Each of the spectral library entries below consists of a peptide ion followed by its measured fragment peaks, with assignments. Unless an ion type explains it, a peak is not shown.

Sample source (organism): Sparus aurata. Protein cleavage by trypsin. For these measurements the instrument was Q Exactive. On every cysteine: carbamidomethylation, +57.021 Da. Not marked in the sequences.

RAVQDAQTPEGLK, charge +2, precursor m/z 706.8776
"101.071","6" (Imm-Q)
"102.055","8" (Imm-E)
"129.102","59" (y1-H2O)
"130.086","33" (y1-NH3)
"147.113","78" (y1)
"199.107","10" (internal TP)
"227.103","21" (internal PE)
"260.197","15" (y2)
"284.124","50" (internal PEG)
"312.657","5" (b6-NH3^2)
"317.218","59" (y3)
"397.209","17" (internal PEGL)
"426.718","6" (b8-H2O^2)
"427.214","6" (b8-NH3^2)
"435.726","13" (b8^2)
"446.260","7" (y4)
"455.273","5" (b4)
"525.304","11" (y5-H2O)
"543.313","89" (y5)
"553.272","8" (b5-NH3)
"568.279","7" (b11-H2O^2)
"570.298","72" (b5)
"577.286","9" (b11^2)
"641.334","26" (b6)
"644.360","18" (y6)
"697.872","24" (precursor-H2O^2)
"698.367","44" (precursor-NH3^2)
"741.399","12" (a7)
"752.368","6" (b7-NH3)
"769.394","46" (b7)
"842.445","39" (a8)
"852.434","20" (b8-H2O)
"870.441","100" (b8)
"1068.539","12" (y10-H2O)
"1096.539","40" (b10)
"1153.561","40" (b11)
"1238.641","21" (y12-H2O)
"1266.638","27" (b12)
P(correct): 0.99

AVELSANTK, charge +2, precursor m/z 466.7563
"72.081","33" (Imm-V)
"74.061","1" (Imm-T)
"84.045","2" (Imm-E-H2O)
"84.081","6" (Imm-K-NH3)
"86.097","12" (Imm-L/I)
"87.056","2" (Imm-N)
"102.055","4" (Imm-E)
"129.102","5" (y1-H2O)
"130.086","3" (y1-NH3)
"143.118","100" (a2)
"147.113","5" (y1)
"171.113","47" (b2)
"201.123","4" (internal LS)
"215.139","4" (internal EL-CO)
"225.123","2" (internal EL-H2O)
"229.118","3" (internal VE)
"230.150","1" (y2-H2O)
"243.134","1" (internal EL)
"248.160","5" (y2)
"260.640","2" (y5^2)
"273.119","2" (internal SAN)
"300.155","6" (b3)
"345.177","2" (y3-NH3)
"362.203","8" (y3)
"374.167","1" (internal SANT)
"416.213","1" (y4-NH3)
"433.240","6" (y4)
"502.261","1" (y5-H2O)
"520.272","16" (y5)
"633.355","8" (y6)
"744.389","3" (y7-H2O)
"762.401","7" (y7)
P(correct): 0.99

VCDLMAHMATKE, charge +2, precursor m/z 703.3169
"102.055","13" (Imm-E)
"110.071","17" (Imm-H)
"232.111","26" (a2)
"259.128","11" (y2-NH3)
"260.106","49" (b2)
"276.154","37" (y2)
"340.143","23" (internal MAH)
"375.132","100" (b3)
"377.202","20" (y3)
"389.148","29" (internal CDL)
"448.240","11" (y4)
"488.217","17" (b4)
"520.186","12" (internal CDLM)
"579.279","20" (y5)
"645.272","14" (y11-NH3^2)
"716.335","31" (y6)
"787.370","46" (y7)
"918.411","27" (y8)
"958.387","16" (b8)
"1031.501","17" (y9)
"1146.519","29" (y10)
"1306.552","11" (y11)
P(correct): 0.99